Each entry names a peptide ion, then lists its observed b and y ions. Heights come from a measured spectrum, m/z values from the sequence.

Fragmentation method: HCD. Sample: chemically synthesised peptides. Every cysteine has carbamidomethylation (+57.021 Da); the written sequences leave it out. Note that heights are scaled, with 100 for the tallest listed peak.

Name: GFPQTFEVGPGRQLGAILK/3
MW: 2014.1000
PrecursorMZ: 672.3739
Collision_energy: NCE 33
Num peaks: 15
147.11 35 y1
205.10 7 b2
260.20 34 y2
373.28 6 y3
501.34 6 y5
526.83 3 y10(2+)
555.34 18 y11(2+)
604.88 15 y12(2+)
669.40 13 y13(2+)
742.93 30 y14(2+)
793.46 100 y15(2+)
857.49 34 y16(2+)
906.01 35 y17(2+)
1052.66 3 y10
1109.68 12 y11

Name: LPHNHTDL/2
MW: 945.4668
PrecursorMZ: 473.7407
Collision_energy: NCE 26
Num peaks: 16
132.10 3 y1
211.14 10 b2
247.13 10 y2
300.16 2 b5(2+)
348.18 3 y3
348.20 2 b3
350.68 10 b6(2+)
368.67 76 y6(2+)
408.19 47 b7(2+)
417.20 100 y7(2+)
462.25 1 b4
485.24 4 y4
700.35 4 b6
736.34 22 y6
815.38 4 b7
833.39 17 y7

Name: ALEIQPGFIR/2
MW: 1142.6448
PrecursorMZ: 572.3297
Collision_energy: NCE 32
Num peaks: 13
175.12 5 y1
185.13 44 b2
288.20 4 y2
295.18 3 y5(2+)
314.17 38 b3
427.26 5 b4
435.27 1 y3
492.29 5 y4
555.31 2 b5
589.35 100 y5
717.40 38 y6
830.49 32 y7
959.53 30 y8

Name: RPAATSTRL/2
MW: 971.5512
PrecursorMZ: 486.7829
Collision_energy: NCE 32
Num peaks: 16
132.10 9 y1
254.16 2 b2
288.20 2 y2
325.20 2 b3
389.25 2 y3
396.24 6 b4
408.73 30 y8(2+)
421.24 62 b8(2+)
476.28 5 y4
497.28 13 b5
577.33 7 y5
584.32 15 b6
648.37 15 y6
685.36 21 b7
719.40 17 y7
816.46 100 y8

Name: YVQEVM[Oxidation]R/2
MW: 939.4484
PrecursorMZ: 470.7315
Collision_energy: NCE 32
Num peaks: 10
175.12 13 y1
263.14 21 b2
322.15 14 y2
339.67 3 y5(2+)
389.20 3 y6(2+)
391.20 4 b3
421.22 18 y3
550.27 35 y4
678.32 100 y5
777.39 17 y6

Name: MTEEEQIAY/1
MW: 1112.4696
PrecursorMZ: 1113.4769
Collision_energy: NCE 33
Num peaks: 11
182.08 11 y1
233.10 45 b2
253.12 13 y2
362.14 54 b3
366.20 3 y3
491.18 100 b4
494.26 5 y4
620.22 92 b5
748.28 79 b6
861.37 20 b7
932.40 4 b8

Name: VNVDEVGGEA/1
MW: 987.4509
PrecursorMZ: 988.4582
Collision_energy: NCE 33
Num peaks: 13
214.12 100 b2
219.10 3 y2
276.12 4 y3
313.19 31 b3
333.14 10 y4
428.21 28 b4
432.21 13 y5
557.26 63 b5
561.25 2 y6
656.33 16 b6
713.35 5 b7
770.37 4 b8
899.41 5 b9

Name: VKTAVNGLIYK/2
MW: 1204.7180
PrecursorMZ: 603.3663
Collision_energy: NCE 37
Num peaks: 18
147.11 54 y1
228.17 58 b2
310.18 84 y2
329.22 14 b3
400.26 8 b4
423.26 40 y3
499.32 4 b5
536.34 7 y4
553.83 20 y10(2+)
593.37 23 y5
613.37 3 b6
670.39 8 b7
707.41 35 y6
783.47 7 b8
806.48 27 y7
877.51 42 y8
978.56 100 y9
1106.66 4 y10

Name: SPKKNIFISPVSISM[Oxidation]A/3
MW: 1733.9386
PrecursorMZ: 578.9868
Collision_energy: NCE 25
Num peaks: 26
157.10 4 b3(2+)
185.09 5 b2
237.09 68 y2
313.19 2 b3
324.12 67 y3
334.71 3 b6(2+)
408.24 18 b7(2+)
437.21 6 y4
464.78 31 b8(2+)
508.30 27 b9(2+)
524.24 6 y5
555.32 1 b5
556.83 7 b10(2+)
606.36 68 b11(2+)
649.88 100 b12(2+)
668.41 7 b6
706.42 72 b13(2+)
720.36 7 y7
749.94 50 b14(2+)
807.39 5 y8
815.48 6 b7
823.45 9 b15(2+)
824.46 4 y15(2+)
920.48 1 y9
928.56 10 b8
1015.59 10 b9

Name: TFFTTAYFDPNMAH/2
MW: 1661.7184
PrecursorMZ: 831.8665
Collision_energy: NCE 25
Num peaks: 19
156.08 20 y1
227.11 10 y2
249.12 74 b2
358.15 5 y3
396.19 27 b3
497.24 14 b4
569.25 87 y5
583.75 4 y10(2+)
598.29 5 b5
669.32 11 b6
684.28 38 y6
707.81 12 y12(2+)
832.39 50 b7
994.41 100 y8
1065.45 73 y9
1094.48 4 b9
1166.49 50 y10
1267.54 41 y11
1414.61 24 y12

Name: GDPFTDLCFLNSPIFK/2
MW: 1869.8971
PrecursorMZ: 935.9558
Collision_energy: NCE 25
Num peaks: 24
147.11 8 y1
270.11 9 b3
294.18 12 y2
417.18 8 b4
504.32 32 y4
518.22 13 b5
591.35 10 y5
633.25 5 b6
705.39 24 y6
727.87 4 y12(2+)
746.34 25 b7
818.48 14 y7
849.93 100 y14(2+)
906.37 9 b8
965.55 24 y8
1053.43 6 b9
1125.58 46 y9
1166.52 7 b10
1238.66 16 y10
1280.56 5 b11
1353.69 30 y11
1367.59 9 b12
1454.73 33 y12
1601.80 3 y13